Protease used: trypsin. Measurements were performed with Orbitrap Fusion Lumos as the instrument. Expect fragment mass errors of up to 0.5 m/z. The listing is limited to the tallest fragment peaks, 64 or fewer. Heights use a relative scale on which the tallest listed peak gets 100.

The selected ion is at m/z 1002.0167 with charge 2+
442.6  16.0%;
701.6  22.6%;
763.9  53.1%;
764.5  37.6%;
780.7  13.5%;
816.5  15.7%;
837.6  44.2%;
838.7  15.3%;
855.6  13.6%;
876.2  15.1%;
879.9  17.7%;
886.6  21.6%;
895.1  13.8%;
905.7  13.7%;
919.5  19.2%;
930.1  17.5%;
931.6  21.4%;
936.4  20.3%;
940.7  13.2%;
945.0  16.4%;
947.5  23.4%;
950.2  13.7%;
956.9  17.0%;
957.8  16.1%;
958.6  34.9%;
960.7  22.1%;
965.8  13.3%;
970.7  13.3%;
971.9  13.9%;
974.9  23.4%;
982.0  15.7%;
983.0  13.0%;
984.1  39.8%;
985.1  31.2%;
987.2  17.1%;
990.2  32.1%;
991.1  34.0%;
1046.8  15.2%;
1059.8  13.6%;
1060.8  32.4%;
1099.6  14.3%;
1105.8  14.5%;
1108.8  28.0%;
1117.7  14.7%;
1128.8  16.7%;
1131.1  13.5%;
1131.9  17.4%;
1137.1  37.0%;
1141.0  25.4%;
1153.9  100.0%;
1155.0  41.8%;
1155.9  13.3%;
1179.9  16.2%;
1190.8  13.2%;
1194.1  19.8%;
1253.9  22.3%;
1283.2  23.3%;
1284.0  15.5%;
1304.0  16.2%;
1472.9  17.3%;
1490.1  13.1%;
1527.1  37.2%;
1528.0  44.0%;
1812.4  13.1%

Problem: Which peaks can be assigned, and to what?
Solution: 442.6: y4 | 701.6: y7 +AST | 886.6: y9 +GQ | 1153.9: y12 +PVA | 1527.1: y15 +PFE | 763.9: y15²⁺ | 837.6: y16²⁺ +F | 895.1: y17²⁺ +D | 947.5: b8 | 1046.8: b9 +V | 1117.7: b10 +A | 940.7: y10-NH3 | 919.5: a8 | 1155.0: y12 isotope | 1528.0: y15 isotope

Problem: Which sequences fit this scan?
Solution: TIDFPFEPVAGQASTGPLR
Estimated probability: 99%

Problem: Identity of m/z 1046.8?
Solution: That's b9 at m/z 1046.8, in other words the first 9 residues (TIDFPFEPV), charge 1+.

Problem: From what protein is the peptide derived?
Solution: Methyltransferase domain-containing protein (SELMODRAFT_86924, D8R816), residues 177 to 195 (not unique: other genes encoding it, 1).

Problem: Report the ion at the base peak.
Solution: m/z 1153.9 is assigned as y12, that is, the last 12 residues (PVAGQASTGPLR), charge 1+.